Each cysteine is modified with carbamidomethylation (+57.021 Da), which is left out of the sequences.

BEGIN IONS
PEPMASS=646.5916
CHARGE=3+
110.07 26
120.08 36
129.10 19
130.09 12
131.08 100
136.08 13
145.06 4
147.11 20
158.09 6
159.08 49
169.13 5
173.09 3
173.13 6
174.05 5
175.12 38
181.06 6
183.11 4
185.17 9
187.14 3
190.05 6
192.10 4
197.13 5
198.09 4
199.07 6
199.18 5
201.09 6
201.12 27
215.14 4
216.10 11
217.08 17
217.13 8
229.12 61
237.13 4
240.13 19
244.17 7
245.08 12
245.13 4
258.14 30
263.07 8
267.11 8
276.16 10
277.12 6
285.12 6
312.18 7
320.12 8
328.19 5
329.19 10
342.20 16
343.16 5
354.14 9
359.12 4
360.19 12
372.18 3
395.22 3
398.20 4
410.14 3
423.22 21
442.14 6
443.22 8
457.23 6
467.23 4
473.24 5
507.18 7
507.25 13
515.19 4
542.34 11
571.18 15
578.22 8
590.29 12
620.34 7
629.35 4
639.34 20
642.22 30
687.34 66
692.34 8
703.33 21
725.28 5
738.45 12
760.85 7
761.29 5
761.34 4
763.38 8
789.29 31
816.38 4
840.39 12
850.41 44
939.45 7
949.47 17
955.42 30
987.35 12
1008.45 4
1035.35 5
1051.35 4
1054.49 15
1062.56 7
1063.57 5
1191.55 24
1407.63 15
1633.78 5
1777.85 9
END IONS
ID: [+42.0106]-M[+15.9949]DHEAFM[+15.9949]DAEPFMHR
P(correct): 0.99
Mods: acetylation on the N-terminus, oxidation on M1 and oxidation on M7
Formula: C82H116N22O27S3
Monoisotopic mass: 1936.7542 Da
Error: -0.7 ppm
Share of listed intensity explained: 26%
Bonds covered: 12 of 14
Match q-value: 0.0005
Measured neutral mass: 1936.753 Da
Order not shown by the fragments: D2-H3, M7-D8
Peak annotations:
175.12 y1
312.18 y2
443.22 y3
590.29 y4
687.34 y5
816.38 y6
190.05 b1
442.14 b3
571.18 b4
642.22 b5
789.29 b6
1051.35 b8
158.09 y1-NH3
507.18 b4-CH4SO
578.22 b5-CH4SO
987.35 b8-CH4SO
761.29 a6
410.14 int. FM[+15.9949]D
110.07 imm(H)
120.08 imm(F)

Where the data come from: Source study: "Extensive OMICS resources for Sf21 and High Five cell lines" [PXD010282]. Species in the dataset: Spodoptera frugiperda and Trichoplusia ni. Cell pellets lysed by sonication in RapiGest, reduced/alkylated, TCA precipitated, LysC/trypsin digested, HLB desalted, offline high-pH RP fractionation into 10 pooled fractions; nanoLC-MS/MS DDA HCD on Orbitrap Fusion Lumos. Recorded for this sample: strain: Sf21; material: cells; extract: tryptic peptides, high pH reversed-phase prefractionated; method: MaxQuant Andromeda peak list, HCD FTMS. Digestion protease: trypsin. Multiply charged fragments may be listed at their singly charged m/z, since the data were charge-deconvoluted.